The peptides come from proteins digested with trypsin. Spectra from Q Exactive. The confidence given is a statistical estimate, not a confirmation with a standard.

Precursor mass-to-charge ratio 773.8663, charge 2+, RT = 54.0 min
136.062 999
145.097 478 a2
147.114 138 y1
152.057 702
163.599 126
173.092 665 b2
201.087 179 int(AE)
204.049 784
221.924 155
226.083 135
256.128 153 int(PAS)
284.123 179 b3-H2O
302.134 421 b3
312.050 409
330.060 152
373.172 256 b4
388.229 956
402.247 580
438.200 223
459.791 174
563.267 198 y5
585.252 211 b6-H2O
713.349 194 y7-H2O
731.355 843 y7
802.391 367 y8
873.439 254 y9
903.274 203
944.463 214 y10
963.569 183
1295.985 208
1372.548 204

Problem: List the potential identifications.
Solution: TAEATEAAAPASAEEK
Conf.: secure, 99%

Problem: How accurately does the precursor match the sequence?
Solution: By calculation the m/z is 773.8652, which means an error of +1.4 ppm.